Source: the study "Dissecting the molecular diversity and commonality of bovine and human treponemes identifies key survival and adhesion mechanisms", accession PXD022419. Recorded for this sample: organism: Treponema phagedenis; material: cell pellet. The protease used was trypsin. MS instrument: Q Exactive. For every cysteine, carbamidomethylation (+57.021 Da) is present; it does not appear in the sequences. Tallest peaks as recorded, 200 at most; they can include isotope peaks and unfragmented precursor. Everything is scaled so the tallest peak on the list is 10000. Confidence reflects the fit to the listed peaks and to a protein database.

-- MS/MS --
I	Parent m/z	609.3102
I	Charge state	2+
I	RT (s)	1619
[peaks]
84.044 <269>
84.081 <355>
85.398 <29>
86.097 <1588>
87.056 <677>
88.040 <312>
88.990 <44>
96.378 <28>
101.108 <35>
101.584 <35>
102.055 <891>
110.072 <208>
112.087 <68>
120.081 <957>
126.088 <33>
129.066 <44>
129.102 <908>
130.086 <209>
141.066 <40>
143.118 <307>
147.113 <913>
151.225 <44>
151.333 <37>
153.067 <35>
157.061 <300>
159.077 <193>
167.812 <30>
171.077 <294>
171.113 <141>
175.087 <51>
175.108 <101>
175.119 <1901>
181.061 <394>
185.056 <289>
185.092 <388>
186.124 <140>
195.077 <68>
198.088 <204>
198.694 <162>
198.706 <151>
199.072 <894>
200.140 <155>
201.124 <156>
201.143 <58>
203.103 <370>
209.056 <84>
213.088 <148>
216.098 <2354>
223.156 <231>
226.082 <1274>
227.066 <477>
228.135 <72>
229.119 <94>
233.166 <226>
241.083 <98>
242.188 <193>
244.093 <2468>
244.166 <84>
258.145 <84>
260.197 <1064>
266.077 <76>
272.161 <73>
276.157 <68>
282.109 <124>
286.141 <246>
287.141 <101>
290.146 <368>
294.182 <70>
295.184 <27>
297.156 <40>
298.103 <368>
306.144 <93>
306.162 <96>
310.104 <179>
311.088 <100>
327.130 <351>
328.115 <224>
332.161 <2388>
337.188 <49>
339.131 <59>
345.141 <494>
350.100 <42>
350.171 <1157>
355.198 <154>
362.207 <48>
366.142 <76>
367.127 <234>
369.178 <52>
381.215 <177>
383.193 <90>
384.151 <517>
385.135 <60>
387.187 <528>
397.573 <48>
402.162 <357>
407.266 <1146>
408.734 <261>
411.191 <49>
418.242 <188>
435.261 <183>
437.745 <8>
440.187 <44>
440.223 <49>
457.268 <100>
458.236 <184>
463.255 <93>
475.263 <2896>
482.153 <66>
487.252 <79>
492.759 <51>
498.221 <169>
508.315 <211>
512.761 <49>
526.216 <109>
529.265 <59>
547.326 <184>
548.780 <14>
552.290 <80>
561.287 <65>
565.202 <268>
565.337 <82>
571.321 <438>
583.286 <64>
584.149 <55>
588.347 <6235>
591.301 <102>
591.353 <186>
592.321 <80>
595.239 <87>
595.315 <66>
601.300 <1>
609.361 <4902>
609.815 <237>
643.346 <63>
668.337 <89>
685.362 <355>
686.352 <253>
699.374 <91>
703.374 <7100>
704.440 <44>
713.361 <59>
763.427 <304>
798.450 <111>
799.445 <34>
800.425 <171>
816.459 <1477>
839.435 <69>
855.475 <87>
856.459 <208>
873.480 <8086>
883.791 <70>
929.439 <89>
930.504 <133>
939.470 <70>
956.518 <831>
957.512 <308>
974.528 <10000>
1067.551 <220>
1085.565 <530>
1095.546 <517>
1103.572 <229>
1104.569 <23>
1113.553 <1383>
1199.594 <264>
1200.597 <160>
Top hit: NETGIDLGKDR (confidence 99%)
Mods: none
Elemental formula: C49H84N16O20
Theoretical neutral mass: 1216.6048 Da
Bond coverage: 10 of 10
Order not fixed by the main ion series: none
Peak identities: 84.044 = imm. E-H2O, 84.081 = imm. K-NH3, 86.097 = imm. L/I, 87.056 = a1, 88.040 = imm. D, 101.108 = imm. K, 102.055 = imm. E, 112.087 = imm. R-NH3, 141.066 = TG-H2O internal, 143.118 = GI-CO internal, 159.077 = TG internal, 171.113 = GI internal, 175.119 = y1, 186.124 = GK internal, 201.124 = ID-CO internal, 216.098 = a2, 226.082 = b2-H2O, 227.066 = b2-NH3, 229.119 = ID internal, 244.093 = b2, 272.161 = TGI internal, 286.141 = GID internal, 290.146 = y2, 327.130 = b3-H2O, 328.115 = b3-NH3, 345.141 = b3, 384.151 = b4-H2O, 385.135 = b4-NH3, 387.187 = TGID internal, 402.162 = b4, 408.734 = y7 2+, 418.242 = y3, 458.236 = y4-NH3, 475.263 = y4, 498.221 = b5-NH3, 552.290 = y10 2+, 571.321 = y5-NH3, 588.347 = y5, 685.362 = y6-H2O, 686.352 = y6-NH3, 703.374 = y6, 798.450 = y7-H2O, 816.459 = y7, 855.475 = y8-H2O, 856.459 = y8-NH3, 873.480 = y8, 956.518 = y9-H2O, 974.528 = y9, 1085.565 = y10-H2O, 1103.572 = y10, 1104.569 = y10 13C